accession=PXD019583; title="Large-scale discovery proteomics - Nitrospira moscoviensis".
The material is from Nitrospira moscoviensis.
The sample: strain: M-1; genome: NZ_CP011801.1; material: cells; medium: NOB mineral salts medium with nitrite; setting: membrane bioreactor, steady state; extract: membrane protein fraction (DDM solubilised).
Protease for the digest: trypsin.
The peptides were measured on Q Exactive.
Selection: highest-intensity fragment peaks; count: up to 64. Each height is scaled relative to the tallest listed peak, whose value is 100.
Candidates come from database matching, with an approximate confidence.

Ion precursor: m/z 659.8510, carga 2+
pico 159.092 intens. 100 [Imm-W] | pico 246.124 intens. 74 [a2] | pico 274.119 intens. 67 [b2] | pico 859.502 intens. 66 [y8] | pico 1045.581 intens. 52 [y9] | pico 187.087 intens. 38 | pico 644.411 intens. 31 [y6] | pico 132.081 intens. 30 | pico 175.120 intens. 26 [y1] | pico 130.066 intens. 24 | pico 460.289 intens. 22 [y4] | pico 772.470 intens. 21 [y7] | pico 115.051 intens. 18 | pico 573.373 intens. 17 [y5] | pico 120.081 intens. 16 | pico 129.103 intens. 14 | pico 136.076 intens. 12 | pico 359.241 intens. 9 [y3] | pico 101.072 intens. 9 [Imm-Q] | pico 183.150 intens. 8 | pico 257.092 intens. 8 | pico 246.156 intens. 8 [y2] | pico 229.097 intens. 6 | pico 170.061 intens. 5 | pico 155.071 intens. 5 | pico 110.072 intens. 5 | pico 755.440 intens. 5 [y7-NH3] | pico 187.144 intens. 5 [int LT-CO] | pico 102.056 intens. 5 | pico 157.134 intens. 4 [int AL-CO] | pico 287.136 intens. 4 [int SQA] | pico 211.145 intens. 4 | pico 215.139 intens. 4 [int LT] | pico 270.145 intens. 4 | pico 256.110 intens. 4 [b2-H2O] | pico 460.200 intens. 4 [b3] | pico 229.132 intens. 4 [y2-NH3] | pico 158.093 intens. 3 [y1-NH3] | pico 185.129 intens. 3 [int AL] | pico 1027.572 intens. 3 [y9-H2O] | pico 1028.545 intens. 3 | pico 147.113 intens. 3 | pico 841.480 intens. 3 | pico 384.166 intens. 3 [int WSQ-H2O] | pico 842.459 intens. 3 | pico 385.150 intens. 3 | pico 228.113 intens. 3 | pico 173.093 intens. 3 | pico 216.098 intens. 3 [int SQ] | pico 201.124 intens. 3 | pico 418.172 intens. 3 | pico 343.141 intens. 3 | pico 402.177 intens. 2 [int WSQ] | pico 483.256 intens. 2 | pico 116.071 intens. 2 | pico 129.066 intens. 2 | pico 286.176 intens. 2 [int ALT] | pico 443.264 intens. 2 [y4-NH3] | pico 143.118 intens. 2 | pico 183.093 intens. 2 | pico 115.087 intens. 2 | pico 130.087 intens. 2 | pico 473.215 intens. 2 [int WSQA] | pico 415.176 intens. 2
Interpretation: SWWSQALTLAR (almost certain)
Formula: C61H91N17O16; Theoretical neutral mass: 1317.6830 Da; Precursor error: +3.4 ppm; Bonds covered: 9 of 10; Protein match: Putative Vitamin B12 transporter BtuB (NITMOv2_1830, A0A0K2GBC1); Residues: 295-305; Termini: one end was not made by the enzyme; Residues the ladder does not order: S1-W2